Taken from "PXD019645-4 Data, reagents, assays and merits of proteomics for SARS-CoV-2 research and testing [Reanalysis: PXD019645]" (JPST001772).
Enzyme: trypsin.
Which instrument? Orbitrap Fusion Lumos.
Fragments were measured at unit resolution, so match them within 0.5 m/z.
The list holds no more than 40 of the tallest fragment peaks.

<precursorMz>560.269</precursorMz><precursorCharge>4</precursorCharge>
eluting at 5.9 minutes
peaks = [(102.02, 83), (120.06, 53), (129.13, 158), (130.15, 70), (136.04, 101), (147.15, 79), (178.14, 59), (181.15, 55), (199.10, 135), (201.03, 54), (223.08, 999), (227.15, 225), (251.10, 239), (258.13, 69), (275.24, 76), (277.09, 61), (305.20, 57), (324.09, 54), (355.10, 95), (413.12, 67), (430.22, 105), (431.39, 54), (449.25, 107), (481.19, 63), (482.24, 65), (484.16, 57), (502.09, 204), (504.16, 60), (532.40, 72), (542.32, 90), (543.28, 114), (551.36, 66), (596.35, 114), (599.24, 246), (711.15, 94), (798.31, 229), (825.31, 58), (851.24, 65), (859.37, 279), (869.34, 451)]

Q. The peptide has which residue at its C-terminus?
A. Lysine (K)

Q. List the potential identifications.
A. KEDEPPEQAEPEPTEAWKK
Estimated probability: 0.99

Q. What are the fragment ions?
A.
* 129.13 = y1-H2O
* 147.15 = y1
* 275.24 = y2
* 355.10 = b3-H2O
* 413.12 = b7(2+)
* 430.22 = y7(2+)
* 484.16 = b4-H2O
* 502.09 = b4
* 532.40 = y4
* 543.28 = y9(2+)
* 599.24 = b5
* 825.31 = b7
* 859.37 = y7
* 869.34 = y15(2+)